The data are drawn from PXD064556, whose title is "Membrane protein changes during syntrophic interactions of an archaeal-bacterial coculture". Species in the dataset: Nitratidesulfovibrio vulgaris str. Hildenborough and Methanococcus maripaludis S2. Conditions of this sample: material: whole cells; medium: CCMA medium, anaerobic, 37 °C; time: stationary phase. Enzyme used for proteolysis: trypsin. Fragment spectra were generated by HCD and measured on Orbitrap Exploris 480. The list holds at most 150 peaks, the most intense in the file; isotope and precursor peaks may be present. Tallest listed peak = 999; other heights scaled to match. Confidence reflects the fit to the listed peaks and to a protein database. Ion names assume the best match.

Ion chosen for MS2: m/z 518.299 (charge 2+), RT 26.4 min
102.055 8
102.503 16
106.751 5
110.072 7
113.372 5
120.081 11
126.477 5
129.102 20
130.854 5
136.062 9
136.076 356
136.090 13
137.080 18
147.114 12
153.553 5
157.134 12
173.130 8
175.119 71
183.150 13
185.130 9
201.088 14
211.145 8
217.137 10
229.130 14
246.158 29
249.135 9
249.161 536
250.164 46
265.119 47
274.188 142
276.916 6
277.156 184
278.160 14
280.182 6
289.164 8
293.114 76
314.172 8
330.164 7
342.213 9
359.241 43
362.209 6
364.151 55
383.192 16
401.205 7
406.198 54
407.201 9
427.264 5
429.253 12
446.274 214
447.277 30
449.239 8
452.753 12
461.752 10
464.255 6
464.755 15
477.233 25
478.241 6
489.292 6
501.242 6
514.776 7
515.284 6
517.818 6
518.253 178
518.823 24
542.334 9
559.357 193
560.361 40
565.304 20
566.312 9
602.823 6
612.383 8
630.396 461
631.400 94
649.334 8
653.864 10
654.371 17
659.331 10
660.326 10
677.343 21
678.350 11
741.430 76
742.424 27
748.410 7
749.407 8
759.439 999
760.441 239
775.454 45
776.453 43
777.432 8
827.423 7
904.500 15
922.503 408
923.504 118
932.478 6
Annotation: y(1)+ (175.119) | y(2)+ (246.158) | y(3)+ (359.241) | y(4)+ (446.274) | y(5)+ (559.357) | y(5)++ (280.182) | y(6)+ (630.396) | y(7)+ (759.439) | y(8)+ (922.503) | y(8)++ (461.752) | b(2)+ (277.156) | b(3)+ (406.198) | b(4)+ (477.233) | y(2)-NH3+ (229.130) | y(3)-NH3+ (342.213) | y(5)-NH3+ (542.334) | y(6)-H2O+ (612.383) | y(7)-H2O+ (741.430) | y(8)-H2O+ (904.500) | y(8)-H2O++ (452.753) | a(2)+ (249.161) | a(4)+ (449.239) | int. AL-CO (157.134) | int. AL (185.130) | int. EA (201.088) | int. YE-CO (265.119) | int. YE (293.114) | int. EAL (314.172) | int. YEA (364.151) | int. EALS (401.205) | imm(E) (102.055) | imm(Y) (136.076) | imm(Y) M+1 (137.080) | a(2)+ M+1 (250.164) | b(2)+ M+1 (278.160) | b(3)+ M+1 (407.201) | y(4)+ M+1 (447.277) | y(5)+ M+1 (560.361) | y(6)+ M+1 (631.400) | y(7)+ M+1 (760.441) | y(8)+ M+1 (923.504)
Interpretation: IYEALSLAR (99%)
Formula: C47H78N12O14
Explained intensity: 84%
Backbone bonds with an ion: 8 of 8
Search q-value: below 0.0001
Protein: Cysteine--tRNA ligase (cysS, Q72BQ5)
Position in protein: 318-326
Precursor neutral mass: 1034.583 Da
Stretches of unproven order: none